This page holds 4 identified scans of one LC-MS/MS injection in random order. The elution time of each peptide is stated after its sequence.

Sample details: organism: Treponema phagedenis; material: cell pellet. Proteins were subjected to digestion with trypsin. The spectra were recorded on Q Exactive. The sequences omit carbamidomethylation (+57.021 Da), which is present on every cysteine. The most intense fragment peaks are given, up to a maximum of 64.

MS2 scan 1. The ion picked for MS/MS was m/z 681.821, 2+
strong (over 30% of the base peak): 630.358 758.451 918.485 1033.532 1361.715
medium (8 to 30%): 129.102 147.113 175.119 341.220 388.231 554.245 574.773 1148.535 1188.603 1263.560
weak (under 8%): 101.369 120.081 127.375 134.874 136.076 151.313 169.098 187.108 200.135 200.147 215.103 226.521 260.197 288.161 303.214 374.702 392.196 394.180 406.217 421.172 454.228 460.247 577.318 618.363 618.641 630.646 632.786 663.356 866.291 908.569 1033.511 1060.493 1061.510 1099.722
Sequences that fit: {"VDDN[+0.9840]CKLEVNR": "99%"}
Marked peaks: 175.119 [y1], 388.231 [y3], 630.358 [y5], 758.451 [y6], 918.485 [y7], 1033.511 [y8], 1148.535 [y9], 574.773 [y9²⁺], 1263.560 [y10], 215.103 [b2], 187.108 [a2]
Retention time: 25.9 min

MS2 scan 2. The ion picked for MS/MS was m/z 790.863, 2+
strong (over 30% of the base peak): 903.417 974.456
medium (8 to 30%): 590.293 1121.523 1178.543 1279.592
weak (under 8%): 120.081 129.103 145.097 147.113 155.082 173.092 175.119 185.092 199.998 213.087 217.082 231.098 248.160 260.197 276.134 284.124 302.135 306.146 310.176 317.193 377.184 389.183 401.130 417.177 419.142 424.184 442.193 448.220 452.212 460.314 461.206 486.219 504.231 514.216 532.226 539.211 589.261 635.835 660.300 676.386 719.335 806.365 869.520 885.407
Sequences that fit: {"ATETGFAPSEGSEAAR": "99%"}
Marked peaks: 175.119 [y1], 317.193 [y3], 590.293 [y6], 719.335 [y7], 806.365 [y8], 903.417 [y9], 452.212 [y9²⁺], 974.456 [y10], 1121.523 [y11], 1178.543 [y12], 1279.592 [y13], 173.092 [b2], 302.135 [b3], 885.407 [y9-H2O], 155.082 [b2-H2O], 284.124 [b3-H2O], 442.193 [b5-H2O], 589.261 [b6-H2O], 660.300 [b7-H2O], 145.097 [a2], 185.092 [internal-PS], 213.087 [internal-TE-H2O], 217.082 [internal-SE], 231.098 [internal-TE], 276.134 [internal-GFA], 306.146 [internal-TGF], 377.184 [internal-TGFA], 120.081 [Imm-F]
Retention time: 31.3 min

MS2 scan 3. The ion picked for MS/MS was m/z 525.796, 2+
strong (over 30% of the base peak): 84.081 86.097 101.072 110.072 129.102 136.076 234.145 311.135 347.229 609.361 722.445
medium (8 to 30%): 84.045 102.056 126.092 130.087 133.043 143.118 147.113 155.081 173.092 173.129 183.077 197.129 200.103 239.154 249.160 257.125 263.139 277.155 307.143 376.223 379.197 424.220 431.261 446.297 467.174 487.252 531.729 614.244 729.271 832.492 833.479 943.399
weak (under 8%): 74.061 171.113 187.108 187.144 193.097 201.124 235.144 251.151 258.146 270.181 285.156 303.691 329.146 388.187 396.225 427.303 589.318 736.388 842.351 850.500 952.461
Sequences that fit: {"EAQIYVLSK": "99%"}
Marked peaks: 147.113 [y1], 234.145 [y2], 347.229 [y3], 446.297 [y4], 609.361 [y5], 722.445 [y6], 850.500 [y7], 329.146 [b3], 129.102 [y1-H2O], 130.087 [y1-NH3], 832.492 [y7-H2O], 833.479 [y7-NH3], 183.077 [b2-H2O], 311.135 [b3-H2O], 424.220 [b4-H2O], 102.056 [a1], 173.092 [a2], 173.129 [internal-LS-CO], 200.103 [internal-AQ], 201.124 [internal-LS], 235.144 [internal-YV-CO], 249.160 [internal-IY-CO], 263.139 [internal-YV], 277.155 [internal-IY], 376.223 [internal-IYV], 84.045 [Imm-E-H2O], 84.081 [Imm-K-NH3], 86.097 [Imm-L/I], 101.072 [Imm-Q], 136.076 [Imm-Y]
Retention time: 41.3 min

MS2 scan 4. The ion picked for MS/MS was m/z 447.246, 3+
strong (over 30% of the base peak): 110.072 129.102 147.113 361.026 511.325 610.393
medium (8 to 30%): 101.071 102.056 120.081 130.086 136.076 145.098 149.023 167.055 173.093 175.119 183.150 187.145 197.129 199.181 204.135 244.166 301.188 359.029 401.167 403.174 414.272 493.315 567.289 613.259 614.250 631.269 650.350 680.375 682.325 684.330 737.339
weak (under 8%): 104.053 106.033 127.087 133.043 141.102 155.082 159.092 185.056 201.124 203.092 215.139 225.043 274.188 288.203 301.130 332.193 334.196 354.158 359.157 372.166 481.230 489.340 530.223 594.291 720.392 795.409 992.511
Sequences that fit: {"DKN[+0.9840]GNTVVPLGPK": "95%"}
Marked peaks: 147.113 [y1], 244.166 [y2], 301.188 [y3], 414.272 [y4], 511.325 [y5], 610.393 [y6], 359.157 [b3], 530.223 [b5], 631.269 [b6], 129.102 [y1-H2O], 130.086 [y1-NH3], 613.259 [b6-H2O]
Retention time: 33.1 min